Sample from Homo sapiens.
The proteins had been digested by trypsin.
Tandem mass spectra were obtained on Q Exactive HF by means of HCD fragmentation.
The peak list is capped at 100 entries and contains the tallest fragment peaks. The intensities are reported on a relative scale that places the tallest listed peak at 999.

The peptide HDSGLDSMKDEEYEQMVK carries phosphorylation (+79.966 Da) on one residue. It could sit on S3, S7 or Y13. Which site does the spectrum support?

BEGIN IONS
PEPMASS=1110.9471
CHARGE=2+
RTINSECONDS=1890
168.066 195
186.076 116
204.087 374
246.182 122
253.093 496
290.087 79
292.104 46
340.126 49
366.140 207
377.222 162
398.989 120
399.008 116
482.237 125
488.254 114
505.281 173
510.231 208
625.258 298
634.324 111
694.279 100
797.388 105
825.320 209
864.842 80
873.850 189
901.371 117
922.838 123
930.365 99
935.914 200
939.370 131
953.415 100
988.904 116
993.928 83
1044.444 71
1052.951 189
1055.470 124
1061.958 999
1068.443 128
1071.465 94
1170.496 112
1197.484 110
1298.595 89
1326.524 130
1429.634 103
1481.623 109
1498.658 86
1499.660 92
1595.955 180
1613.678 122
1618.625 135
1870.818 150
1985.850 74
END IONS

What is seen for b3 at 340.126, b5 at 510.231 and b6 at 625.258 fits S7 and does not fit S3. A modification at S7 accounts for y6 at 797.388, y8 at 1055.470 and y9 at 1170.496, whereas one at Y13 does not. The modification is placed on S7, which gives HDSGLDS[Phospho]MKDEEYEQMVK.

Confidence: very strong
Peaks accounted for:
246.182	y2
253.093	b2
340.126	b3
377.222	y3
482.237	a5
488.254	y4-NH3
505.281	y4
510.231	b5
625.258	b6
634.324	y5
694.279	b7-H3PO4
797.388	y6
825.320	b8-H3PO4
873.850	b15-H3PO4++
922.838	b15++
935.914	y16-H3PO4++
939.370	b16-H3PO4++
953.415	b9-H3PO4
988.904	b17-H3PO4++
1055.470	y8
1061.958	p-H3PO4++
1068.443	b10-H3PO4
1170.496	y9
1197.484	b11-H3PO4
1298.595	y10
1326.524	b12-H3PO4
1429.634	y11
1498.658	y12-H3PO4
1499.660	y12-H3PO4 isotope
1613.678	y13-H3PO4
1618.625	b14-H3PO4
1870.818	y16-H3PO4
1985.850	y17-H3PO4